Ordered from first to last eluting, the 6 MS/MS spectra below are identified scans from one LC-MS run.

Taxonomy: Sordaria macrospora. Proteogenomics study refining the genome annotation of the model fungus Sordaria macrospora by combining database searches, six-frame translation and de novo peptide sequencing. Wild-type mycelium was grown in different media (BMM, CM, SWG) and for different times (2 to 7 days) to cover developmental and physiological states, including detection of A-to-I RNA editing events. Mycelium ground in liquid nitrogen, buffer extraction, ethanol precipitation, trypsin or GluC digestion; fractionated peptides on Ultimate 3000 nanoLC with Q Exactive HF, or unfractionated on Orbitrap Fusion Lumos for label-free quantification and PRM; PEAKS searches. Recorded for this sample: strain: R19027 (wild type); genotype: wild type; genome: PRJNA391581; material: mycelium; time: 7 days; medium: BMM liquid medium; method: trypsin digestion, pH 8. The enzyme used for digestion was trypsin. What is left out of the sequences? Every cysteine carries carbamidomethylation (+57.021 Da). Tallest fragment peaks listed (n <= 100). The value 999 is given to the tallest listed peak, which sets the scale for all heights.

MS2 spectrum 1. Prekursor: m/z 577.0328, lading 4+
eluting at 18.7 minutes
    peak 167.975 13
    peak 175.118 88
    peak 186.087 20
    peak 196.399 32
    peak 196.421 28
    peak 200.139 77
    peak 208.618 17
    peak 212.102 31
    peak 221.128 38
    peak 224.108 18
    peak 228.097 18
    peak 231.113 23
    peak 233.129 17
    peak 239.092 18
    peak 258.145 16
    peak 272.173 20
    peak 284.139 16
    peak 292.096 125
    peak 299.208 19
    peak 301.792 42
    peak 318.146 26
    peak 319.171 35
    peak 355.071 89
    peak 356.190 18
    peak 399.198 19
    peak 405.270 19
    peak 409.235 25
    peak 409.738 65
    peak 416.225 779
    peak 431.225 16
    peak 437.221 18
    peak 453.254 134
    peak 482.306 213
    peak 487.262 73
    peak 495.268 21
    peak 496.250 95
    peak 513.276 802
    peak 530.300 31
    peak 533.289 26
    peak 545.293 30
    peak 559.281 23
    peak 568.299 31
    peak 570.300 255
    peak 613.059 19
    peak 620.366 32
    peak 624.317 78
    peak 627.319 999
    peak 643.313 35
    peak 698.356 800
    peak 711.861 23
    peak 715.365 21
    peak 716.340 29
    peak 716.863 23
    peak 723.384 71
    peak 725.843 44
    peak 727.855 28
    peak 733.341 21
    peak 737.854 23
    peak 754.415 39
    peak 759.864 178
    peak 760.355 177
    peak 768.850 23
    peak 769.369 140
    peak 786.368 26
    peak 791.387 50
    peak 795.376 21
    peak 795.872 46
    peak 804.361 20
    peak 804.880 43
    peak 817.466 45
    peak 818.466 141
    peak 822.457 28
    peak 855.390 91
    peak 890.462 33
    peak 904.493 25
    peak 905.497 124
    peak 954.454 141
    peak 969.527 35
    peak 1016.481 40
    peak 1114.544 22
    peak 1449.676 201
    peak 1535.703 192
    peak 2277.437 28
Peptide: SGM(ox)LNTIHHTIGGNSAAGGPPGSR, 0.90
Bonds covered: 9 of 23
Protein: S-adenosylmethionine-dependent methyltransferase-like protein (SMACR_01917, A0A8S8ZDW9)
Location: 385-408
Observed mass: 2304.102 Da
Peaks accounted for: 175.118 y1+, 186.087 int AGG, 208.618 y4++, 212.102 int GGP, 228.097 b3-CH4SO+, 292.096 b3+, 318.146 int GM(ox)L, 319.171 y3+, 399.198 y4-NH3+, 416.225 y4+, 495.268 y5-H2O+, 496.250 y5-NH3+, 513.276 y5+, 570.300 y6+, 627.319 y7+, 698.356 y8+, 759.864 b15-H2O++, 760.355 b15-NH3++, 795.376 b16-H2O++, 795.872 b16-NH3++, 1449.676 b14+

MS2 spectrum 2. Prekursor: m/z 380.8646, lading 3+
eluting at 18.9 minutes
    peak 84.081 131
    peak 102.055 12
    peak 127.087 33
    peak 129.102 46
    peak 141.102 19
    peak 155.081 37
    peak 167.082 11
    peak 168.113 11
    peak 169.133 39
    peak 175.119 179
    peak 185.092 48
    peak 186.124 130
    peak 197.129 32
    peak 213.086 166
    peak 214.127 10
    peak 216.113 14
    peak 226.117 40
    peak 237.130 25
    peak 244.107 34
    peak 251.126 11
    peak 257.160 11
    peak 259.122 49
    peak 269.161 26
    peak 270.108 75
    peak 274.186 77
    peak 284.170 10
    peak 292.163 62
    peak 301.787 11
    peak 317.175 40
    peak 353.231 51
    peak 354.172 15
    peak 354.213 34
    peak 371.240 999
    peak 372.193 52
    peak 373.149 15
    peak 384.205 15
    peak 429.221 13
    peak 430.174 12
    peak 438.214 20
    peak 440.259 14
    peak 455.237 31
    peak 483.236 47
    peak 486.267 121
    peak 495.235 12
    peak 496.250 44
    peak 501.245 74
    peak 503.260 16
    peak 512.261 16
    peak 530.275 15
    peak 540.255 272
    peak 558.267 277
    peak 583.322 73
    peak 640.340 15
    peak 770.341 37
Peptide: KGWEGPDPVR, 0.99
Bonds covered: 7 of 9
Protein: Uncharacterized protein (SMACR_08759, A0A8S8ZF92)
Location: 186-195
Observed mass: 1139.572 Da
Peaks accounted for: 84.081 K-NH3 immonium, 102.055 E immonium, 127.087 int GP-CO, 155.081 int GP, 168.113 b2-H2O+, 169.133 int PV-CO, 175.119 y1+, 185.092 int PD-CO, 186.124 b2+, 197.129 int PV, 213.086 int PD, 216.113 int GW-CO, 244.107 int GW, 251.126 b4++, 257.160 y2-NH3+, 270.108 int GPD, 274.186 y2+, 292.163 y5++, 353.231 y3-H2O+, 354.213 y3-NH3+, 371.240 y3+, 373.149 int GWE, 430.174 int GWEG, 483.236 b4-H2O+, 486.267 y4+, 501.245 b4+, 530.275 a5+, 540.255 b5-H2O+, 558.267 b5+, 583.322 y5+, 640.340 y6+, 770.341 b7+

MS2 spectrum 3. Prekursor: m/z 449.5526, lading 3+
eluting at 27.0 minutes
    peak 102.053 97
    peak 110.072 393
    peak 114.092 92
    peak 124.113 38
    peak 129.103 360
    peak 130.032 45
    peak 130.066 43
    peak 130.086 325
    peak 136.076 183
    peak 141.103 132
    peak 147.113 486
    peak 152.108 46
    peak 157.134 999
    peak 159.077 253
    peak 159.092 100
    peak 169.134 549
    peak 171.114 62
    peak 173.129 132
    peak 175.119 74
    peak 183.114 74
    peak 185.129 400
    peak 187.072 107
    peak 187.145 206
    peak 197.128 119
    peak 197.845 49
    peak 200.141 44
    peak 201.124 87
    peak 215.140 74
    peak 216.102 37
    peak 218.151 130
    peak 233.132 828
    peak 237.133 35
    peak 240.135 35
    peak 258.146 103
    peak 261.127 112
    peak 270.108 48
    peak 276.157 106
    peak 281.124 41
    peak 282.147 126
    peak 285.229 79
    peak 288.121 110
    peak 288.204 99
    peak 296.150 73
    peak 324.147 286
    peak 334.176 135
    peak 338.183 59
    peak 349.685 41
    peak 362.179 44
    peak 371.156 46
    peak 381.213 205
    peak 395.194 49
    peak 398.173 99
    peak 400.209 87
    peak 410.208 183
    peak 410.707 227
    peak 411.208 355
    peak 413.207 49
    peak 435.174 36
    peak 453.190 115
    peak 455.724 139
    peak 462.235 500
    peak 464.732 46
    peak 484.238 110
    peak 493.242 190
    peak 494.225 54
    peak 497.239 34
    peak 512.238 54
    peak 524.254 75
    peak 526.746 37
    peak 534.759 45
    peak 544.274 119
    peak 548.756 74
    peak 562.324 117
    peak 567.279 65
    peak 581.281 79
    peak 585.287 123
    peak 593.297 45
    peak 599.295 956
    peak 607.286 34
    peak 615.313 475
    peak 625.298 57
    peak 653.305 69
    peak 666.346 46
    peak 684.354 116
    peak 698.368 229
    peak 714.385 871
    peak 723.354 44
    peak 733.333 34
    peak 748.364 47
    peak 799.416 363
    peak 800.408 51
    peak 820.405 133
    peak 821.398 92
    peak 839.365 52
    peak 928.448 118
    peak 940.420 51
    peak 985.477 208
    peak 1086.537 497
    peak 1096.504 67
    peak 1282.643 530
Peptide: M(ox)ITGETVHWEK, 0.99
Bonds covered: 9 of 10
Protein: Fatty acid synthase subunit beta (SMACR_00840, A0A8S8ZKQ6)
Location: 493-503
Observed mass: 1345.636 Da
Peaks accounted for: 110.072 H immonium, 129.103 y1-H2O+, 130.066 y2-NH3++, 130.086 y1-NH3+, 147.113 y1+, 159.092 W immonium, 197.128 b2-CH4SO+, 233.132 a2+, 258.146 y2-H2O+, 261.127 b2+, 270.108 int TGE-H2O, 276.157 y2+, 288.121 int TGE, 334.176 a3+, 338.183 int TVH, 349.685 y5++, 362.179 b3+, 400.209 y6++, 453.190 int HWE, 455.724 y7-H2O++, 462.235 y3+, 464.732 y7++, 484.238 y8-H2O++, 493.242 y8++, 534.759 y9-H2O++, 581.281 y4-H2O+, 585.287 b6-CH4SO+, 599.295 y4+, 684.354 b7-CH4SO+, 698.368 y5+, 748.364 b7+, 799.416 y6+, 928.448 y7+, 985.477 y8+, 1086.537 y9+

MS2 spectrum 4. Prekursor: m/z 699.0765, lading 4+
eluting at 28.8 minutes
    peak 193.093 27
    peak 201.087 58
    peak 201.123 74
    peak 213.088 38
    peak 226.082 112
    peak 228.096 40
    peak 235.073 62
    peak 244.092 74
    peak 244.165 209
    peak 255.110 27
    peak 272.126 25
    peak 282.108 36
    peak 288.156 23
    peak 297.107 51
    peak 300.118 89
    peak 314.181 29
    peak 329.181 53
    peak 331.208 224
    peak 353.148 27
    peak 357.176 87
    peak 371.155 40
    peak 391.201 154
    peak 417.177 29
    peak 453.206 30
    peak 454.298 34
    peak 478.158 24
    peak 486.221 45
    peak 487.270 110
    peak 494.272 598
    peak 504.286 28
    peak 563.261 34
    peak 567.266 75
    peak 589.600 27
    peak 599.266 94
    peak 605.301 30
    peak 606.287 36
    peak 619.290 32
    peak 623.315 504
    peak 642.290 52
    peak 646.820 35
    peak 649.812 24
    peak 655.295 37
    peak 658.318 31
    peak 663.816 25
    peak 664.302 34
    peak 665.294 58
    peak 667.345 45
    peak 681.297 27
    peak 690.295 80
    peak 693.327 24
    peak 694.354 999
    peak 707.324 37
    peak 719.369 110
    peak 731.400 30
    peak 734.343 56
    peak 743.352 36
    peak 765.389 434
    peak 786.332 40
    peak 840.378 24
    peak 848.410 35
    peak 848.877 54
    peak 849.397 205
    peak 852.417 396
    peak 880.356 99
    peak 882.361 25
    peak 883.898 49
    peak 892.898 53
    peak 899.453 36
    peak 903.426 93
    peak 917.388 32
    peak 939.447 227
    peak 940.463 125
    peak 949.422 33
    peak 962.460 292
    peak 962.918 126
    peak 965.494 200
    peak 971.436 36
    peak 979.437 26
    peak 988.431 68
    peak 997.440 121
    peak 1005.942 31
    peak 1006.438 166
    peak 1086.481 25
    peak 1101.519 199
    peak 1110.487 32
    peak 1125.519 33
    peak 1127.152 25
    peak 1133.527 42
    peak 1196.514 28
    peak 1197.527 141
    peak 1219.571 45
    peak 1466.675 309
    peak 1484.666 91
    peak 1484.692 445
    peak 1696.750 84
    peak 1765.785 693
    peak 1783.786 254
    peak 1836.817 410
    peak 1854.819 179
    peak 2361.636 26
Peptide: (ac)-SNLETQHHISHSAPDSASSAAEYGVR, 0.99
Bonds covered: 15 of 25
Protein: Mitochondrial carrier protein (SMACR_05538, A0A8S8ZYP1)
Location: 2-27
Observed mass: 2792.277 Da
Peaks accounted for: 201.087 int AE, 201.123 int IS, 213.088 int PD, 226.082 b2-H2O+, 244.092 b2+, 272.126 int AAE, 282.108 int PDS-H2O, 300.118 int PDS, 314.181 y3-NH3+, 329.181 a3+, 331.208 y3+, 357.176 b3+, 371.155 int SAPD, 486.221 b4+, 494.272 y4+, 605.301 y5-H2O+, 606.287 y5-NH3+, 623.315 y5+, 655.295 y13++, 663.816 b11++, 694.354 y6+, 707.324 b12++, 734.343 y15++, 765.389 y7+, 840.378 b15-NH3++, 848.877 b15++, 852.417 y8+, 883.898 b16-NH3++, 939.447 y9+, 962.460 y19-H2O++, 962.918 b18-NH3++, 971.436 b18++, 1005.942 b19-H2O++, 1006.438 b19-NH3++, 1466.675 b13-H2O+, 1484.692 b13+, 1696.750 b15+, 1765.785 b16-H2O+, 1783.786 b16+, 1836.817 b17-H2O+, 1854.819 b17+

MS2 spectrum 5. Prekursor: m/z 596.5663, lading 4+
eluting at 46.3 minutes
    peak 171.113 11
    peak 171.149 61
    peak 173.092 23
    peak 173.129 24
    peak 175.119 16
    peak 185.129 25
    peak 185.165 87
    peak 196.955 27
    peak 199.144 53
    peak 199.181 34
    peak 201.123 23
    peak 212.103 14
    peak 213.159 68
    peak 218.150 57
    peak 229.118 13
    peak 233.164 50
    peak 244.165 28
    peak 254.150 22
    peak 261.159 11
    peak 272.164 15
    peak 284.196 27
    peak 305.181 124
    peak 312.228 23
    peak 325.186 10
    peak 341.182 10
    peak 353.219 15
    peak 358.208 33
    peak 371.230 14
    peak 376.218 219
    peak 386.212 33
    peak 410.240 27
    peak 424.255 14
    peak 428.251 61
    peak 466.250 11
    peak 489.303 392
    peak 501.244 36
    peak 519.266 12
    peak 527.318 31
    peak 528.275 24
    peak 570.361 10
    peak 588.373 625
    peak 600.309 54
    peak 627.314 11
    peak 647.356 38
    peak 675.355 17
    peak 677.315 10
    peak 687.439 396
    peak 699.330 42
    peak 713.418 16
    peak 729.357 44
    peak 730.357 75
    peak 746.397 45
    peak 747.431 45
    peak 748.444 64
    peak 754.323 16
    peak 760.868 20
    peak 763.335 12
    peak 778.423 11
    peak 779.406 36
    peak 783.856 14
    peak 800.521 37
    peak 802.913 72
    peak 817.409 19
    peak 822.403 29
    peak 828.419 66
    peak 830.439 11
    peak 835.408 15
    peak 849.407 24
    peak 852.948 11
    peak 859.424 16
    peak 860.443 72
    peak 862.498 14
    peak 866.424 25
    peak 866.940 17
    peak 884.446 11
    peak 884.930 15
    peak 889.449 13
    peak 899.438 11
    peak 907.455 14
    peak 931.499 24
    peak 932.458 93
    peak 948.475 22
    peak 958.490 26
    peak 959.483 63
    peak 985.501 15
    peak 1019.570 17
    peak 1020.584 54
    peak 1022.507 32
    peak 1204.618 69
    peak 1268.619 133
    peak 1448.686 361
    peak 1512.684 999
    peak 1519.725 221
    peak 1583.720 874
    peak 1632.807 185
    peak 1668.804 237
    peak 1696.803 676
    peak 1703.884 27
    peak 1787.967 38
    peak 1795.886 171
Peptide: SQGRLPRPM(ox)NDEDALVVIASAK, 0.99
Bonds covered: 10 of 21
Protein: Ubiquitin-activating enzyme E1 1 (SMACR_01774, A0A8S9A3E3)
Location: 321-342
Observed mass: 2382.236 Da
Peaks accounted for: 171.149 int VV-CO, 185.129 int AL, 185.165 int LV-CO, 199.144 int VV, 201.123 y2-NH3+, 213.159 int LV, 218.150 y2+, 284.196 int ALV, 305.181 y3+, 312.228 int LVV, 358.208 y4-H2O+, 371.230 int VIAS, 376.218 y4+, 489.303 y5+, 570.361 y6-H2O+, 588.373 y6+, 687.439 y7+, 699.330 b12++, 778.423 b7-NH3+, 783.856 b14-NH3++, 800.521 y8+, 1022.507 b9-NH3+, 1204.618 b11-CH4SO+, 1268.619 b11+, 1448.686 b13-CH4SO+, 1512.684 b13+, 1519.725 b14-CH4SO+, 1583.720 b14+, 1632.807 b15-CH4SO+, 1668.804 a15+, 1696.803 b15+, 1795.886 b16+
Probable co-eluting peptide: ARQYPWGVVEVDNPR/3 at m/z 595.97, with 175.119 y1+, 386.212 y3+, 501.244 y4+, 519.266 b4+, 600.309 y5+, 729.357 y6+, 828.419 y7+, 859.424 b7+, 958.490 b8+

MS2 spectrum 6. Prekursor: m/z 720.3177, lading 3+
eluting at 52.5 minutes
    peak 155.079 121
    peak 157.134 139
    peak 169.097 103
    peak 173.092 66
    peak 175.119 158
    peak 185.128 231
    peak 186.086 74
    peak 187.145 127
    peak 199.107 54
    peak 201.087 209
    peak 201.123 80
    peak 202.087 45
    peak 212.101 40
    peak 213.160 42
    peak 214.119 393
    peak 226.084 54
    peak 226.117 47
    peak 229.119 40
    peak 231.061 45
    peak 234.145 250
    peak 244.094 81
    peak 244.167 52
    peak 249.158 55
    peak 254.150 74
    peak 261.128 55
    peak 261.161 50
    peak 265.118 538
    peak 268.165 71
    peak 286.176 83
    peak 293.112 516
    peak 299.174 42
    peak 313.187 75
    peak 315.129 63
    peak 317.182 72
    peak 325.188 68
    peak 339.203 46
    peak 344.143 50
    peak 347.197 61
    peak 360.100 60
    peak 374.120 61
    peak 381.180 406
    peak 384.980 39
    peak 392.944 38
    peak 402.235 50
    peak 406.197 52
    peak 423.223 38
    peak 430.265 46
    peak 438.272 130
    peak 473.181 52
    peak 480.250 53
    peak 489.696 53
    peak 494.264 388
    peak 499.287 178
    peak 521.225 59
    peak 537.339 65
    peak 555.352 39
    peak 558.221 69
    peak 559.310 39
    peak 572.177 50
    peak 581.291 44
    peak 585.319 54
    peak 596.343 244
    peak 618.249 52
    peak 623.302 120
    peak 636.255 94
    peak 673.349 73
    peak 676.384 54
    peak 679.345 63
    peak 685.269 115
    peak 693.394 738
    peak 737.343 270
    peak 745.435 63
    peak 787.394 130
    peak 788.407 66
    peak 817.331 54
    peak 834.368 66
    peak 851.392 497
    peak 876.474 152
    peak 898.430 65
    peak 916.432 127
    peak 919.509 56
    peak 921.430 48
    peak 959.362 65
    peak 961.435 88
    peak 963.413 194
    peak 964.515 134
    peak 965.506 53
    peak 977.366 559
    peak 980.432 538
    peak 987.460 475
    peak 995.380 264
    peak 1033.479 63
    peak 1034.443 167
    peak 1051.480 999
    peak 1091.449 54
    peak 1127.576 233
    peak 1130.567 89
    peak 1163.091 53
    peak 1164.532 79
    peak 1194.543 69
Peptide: YELDDEETIAENNEIM(ox)SK, 0.99
Bonds covered: 13 of 17
Protein: Septin-type G domain-containing protein (SMACR_00919, A0A8S8ZRU6)
Location: 263-280
Observed mass: 2157.931 Da
Peaks accounted for: 157.134 int IA-CO, 173.092 int AE-CO, 185.128 int IA, 201.087 int AE, 201.123 int LD-CO, 226.084 int EN-H2O, 229.119 int LD, 231.061 int DD, 234.145 y2+, 244.094 int EN, 261.128 int IM(ox), 265.118 a2+, 268.165 int TIA-H2O, 286.176 int TIA, 293.112 b2+, 315.129 int AEN, 317.182 y3-CH4SO+, 344.143 int LDD, 374.120 int DEE, 381.180 y3+, 406.197 b3+, 430.265 y4-CH4SO+, 494.264 y4+, 521.225 b4+, 559.310 y5-CH4SO+, 618.249 b5-H2O+, 623.302 y5+, 636.255 b5+, 673.349 y6-CH4SO+, 737.343 y6+, 787.394 y7-CH4SO+, 834.368 y7-NH3+, 851.392 y7+, 916.432 y8-CH4SO+, 963.413 y8-NH3+, 977.366 b8-H2O+, 980.432 y8+, 995.380 b8+, 1033.479 y9-H2O+, 1034.443 y9-NH3+, 1051.480 y9+